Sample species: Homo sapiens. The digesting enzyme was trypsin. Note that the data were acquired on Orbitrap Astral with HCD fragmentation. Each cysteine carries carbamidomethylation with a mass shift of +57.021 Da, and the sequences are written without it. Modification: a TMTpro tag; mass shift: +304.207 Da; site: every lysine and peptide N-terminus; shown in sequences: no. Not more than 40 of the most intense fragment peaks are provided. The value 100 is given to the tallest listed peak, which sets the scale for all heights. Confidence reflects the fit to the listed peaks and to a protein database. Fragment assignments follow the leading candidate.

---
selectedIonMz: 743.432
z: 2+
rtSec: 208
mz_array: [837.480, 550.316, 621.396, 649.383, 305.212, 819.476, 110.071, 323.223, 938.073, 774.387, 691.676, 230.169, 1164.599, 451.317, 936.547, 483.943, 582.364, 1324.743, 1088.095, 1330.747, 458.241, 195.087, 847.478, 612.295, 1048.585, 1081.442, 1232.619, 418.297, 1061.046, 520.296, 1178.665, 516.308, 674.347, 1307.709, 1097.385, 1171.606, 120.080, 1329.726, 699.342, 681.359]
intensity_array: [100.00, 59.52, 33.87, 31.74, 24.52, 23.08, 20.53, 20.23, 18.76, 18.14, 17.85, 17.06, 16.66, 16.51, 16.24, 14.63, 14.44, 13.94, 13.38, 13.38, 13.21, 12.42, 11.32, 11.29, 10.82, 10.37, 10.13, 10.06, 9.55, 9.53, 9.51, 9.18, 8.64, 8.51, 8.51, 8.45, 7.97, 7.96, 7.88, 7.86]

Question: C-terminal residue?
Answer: K (lysine).

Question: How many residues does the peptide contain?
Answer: Residue count: 9.

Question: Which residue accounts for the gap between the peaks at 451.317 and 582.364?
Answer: gap=131.047; residue=methionine (M); residue mass=131.040

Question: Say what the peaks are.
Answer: y1 at 451.32 | y2 at 582.36 | y5 at 837.48 | y6 at 936.55 | b3 at 550.32 | b4 at 649.38 | b6 at 847.48 | y5-H2O at 819.48 | tag ion at 305.21

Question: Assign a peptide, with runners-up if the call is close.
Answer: TGSVPTGMK
Estimated probability: 98%
Alternatives: none found